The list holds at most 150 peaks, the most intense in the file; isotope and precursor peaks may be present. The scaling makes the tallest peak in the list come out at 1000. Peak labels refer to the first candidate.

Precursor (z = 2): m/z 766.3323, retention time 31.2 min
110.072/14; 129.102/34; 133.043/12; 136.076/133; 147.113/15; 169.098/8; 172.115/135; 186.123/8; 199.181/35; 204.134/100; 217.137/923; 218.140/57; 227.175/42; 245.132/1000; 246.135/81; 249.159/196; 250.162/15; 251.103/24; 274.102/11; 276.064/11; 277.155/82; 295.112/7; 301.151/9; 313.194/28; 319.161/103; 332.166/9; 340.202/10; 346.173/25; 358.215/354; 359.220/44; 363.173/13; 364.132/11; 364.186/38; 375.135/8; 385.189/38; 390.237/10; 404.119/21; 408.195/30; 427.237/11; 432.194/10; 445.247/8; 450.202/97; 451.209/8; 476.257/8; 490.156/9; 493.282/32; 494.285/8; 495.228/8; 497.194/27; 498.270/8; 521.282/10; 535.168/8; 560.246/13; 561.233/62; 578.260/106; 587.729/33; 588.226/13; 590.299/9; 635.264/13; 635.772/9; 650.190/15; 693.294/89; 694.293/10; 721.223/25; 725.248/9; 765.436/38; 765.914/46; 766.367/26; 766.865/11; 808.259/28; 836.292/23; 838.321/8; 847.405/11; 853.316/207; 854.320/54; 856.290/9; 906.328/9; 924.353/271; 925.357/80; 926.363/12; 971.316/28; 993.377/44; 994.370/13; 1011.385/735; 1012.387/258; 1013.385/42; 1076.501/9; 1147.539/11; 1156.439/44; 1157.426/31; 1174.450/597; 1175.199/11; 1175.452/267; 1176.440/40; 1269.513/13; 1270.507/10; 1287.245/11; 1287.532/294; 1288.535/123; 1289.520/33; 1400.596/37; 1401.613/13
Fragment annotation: b2 (245.132), a2 (217.137), y9 (1011.385), y10 (1174.450), b3 (358.215), y11 (1287.532), y8 (924.353), y10 iso1 (1175.452), y9 iso1 (1012.387), y7 (853.316), internal LY-CO (249.159), imm. Y (136.076), y11 iso1 (1288.535), y5 (578.260), y3 (319.161), y2 (204.134), y4 (450.202), internal LY (277.155), b2 iso1 (246.135), y8 iso1 (925.357), y5-NH3 (561.233), a2 iso1 (218.140), y7 iso1 (854.320), y10-H2O (1156.439), y9-H2O (993.377), b3 iso1 (359.220), internal LL (227.175), y9 iso2 (1013.385), internal LYS (364.186), internal LL-CO (199.181), y1-H2O (129.102), y10++ (587.729), a4 (493.282), y10-NH3 (1157.426), y9-H2O++ (497.194), internal LYS-H2O (346.173), internal YS (251.103), y7-NH3 (836.292), internal LY-CO iso1 (250.162), y1 (147.113), y10++ iso1 (588.226), y5-H2O (560.246), y11-H2O++ (635.264), y11-H2O (1269.513), y8 iso2 (926.363), imm. C(cam) (133.043), internal C[Carbamidomethyl]D (276.064), b4 (521.282), internal LLY (390.237), y11-H2O iso1 (1270.507), y4-H2O (432.194), b3-H2O (340.202), b5-H2O (590.299), y3-H2O (301.151), internal DQMD (490.156), y4 iso1 (451.209), a4 iso1 (494.285), y2-H2O (186.123), internal DQM (375.135)
ID: MLLYSAC[Carbamidomethyl]DQMDGK 0.99
Chemical formula: C63H102N16O22S3 | Precursor error: -1.1 ppm | Bonds covered: 10 of 12 | Protein: Glycine--tRNA ligase (NEZAVI_LOCUS5821, A0A9P0H530) | Protein positions: 370-382 | Organism: Nezara viridula | Precursor neutral mass: 1530.650 Da | Residues whose order the peaks leave open: M1-L2, C7-D8

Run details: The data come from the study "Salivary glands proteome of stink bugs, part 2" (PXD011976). Source species: Nezara viridula. Recorded for this sample: material: salivary glands; sex and stage: mature female; extract: soluble protein extract, trypsin digest. The peptides result from digestion with trypsin. Mass spectrometer used: Q Exactive Plus.